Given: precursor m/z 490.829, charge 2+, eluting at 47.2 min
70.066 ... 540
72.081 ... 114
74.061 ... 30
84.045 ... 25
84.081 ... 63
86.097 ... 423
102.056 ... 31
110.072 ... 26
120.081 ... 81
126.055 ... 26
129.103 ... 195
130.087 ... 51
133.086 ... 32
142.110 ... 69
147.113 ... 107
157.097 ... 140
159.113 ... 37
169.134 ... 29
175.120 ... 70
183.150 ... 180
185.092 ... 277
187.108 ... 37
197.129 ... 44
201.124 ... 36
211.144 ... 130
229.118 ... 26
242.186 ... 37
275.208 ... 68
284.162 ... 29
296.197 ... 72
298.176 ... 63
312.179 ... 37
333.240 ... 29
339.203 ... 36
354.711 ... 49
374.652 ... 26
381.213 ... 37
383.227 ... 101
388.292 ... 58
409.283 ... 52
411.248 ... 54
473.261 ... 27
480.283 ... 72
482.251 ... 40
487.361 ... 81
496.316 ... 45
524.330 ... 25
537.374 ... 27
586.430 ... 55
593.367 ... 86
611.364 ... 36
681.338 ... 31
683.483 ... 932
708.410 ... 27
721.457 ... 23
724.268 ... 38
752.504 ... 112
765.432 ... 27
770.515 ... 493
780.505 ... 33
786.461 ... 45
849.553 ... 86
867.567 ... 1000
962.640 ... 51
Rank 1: LPSPVVIKK, 99%
Chemical formula: C47H85N11O11; Matched intensity: 83%; From protein: Cullin-3 (CUL3, Q13618); Species: Homo sapiens; Residues the ladder does not order: none
Explained peaks:
147.113 → y1+
275.208 → y2+
388.292 → y3+
487.361 → y4+
586.430 → y5+
683.483 → y6+
770.515 → y7+
867.567 → y8+
211.144 → b2+
298.176 → b3+
593.367 → b6+
129.103 → y1-H2O+
130.087 → y1-NH3+
752.504 → y7-H2O+
849.553 → y8-H2O+
183.150 → a2+
157.097 → internal-PS-CO
169.134 → internal-PV-CO
185.092 → internal-PS
197.129 → internal-PV
242.186 → internal-IK
284.162 → internal-SPV
296.197 → internal-PVV
381.213 → internal-PSPV
383.227 → internal-SPVV
409.283 → internal-PVVI
480.283 → internal-PSPVV
537.374 → internal-PVVIK
70.066 → P immonium
72.081 → V immonium
84.081 → K-NH3 immonium
86.097 → L/I immonium

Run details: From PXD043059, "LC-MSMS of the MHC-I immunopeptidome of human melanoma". The sample was obtained from Homo sapiens. Take into account that no protease digestion was applied to these peptides. Analysis was carried out on orbitrap.